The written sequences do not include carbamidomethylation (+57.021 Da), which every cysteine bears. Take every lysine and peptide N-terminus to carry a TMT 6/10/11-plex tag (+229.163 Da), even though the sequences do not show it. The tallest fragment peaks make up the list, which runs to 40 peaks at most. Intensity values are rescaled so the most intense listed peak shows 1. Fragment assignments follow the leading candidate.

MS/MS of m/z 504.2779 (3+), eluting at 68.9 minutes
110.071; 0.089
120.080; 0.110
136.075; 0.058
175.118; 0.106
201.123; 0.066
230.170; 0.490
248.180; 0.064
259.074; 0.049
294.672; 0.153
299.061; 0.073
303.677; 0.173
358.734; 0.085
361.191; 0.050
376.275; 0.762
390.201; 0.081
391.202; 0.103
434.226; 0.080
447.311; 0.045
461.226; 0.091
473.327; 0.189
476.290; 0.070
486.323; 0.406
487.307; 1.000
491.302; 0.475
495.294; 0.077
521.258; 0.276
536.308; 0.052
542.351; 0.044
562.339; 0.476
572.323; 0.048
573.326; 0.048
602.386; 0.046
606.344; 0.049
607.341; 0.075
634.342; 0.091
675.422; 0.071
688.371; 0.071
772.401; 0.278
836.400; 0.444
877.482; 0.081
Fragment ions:
ion	m/z
cleaved tag	230.170
y1	376.275
b2	434.226
y2	491.302
b3	521.258
y3	562.339
a4	606.344
b4	634.342
y4	675.422
b6-CH4SO	772.401
b6	836.400
y6	877.482
Matches:
  GM[+15.9949]SISDLADK (very high)
Modified residues: oxidation on M2
Molecular formula: C58[13C]8H113N13[15N]2O22S
Monoisotopic mass: 1509.8114 Da
Mass error: +0.3 ppm
Explained intensity: 50%
Bond coverage: 7 of 9
Protein match: MICOS complex subunit MIC60 (IMMT, A0ABI7VZU1)
Precursor neutral mass: 1509.812 Da
Residues the ladder does not order: G1-M2, S5-D6

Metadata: The sample under study is from Felis catus. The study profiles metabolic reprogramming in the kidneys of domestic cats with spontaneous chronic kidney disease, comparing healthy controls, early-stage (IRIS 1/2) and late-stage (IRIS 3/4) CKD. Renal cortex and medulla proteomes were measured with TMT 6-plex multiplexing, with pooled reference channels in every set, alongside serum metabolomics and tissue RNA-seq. Experimental condition: material: kidney cortex. Proteins were digested with trypsin. The experiment used Orbitrap Fusion Lumos as its mass spectrometer.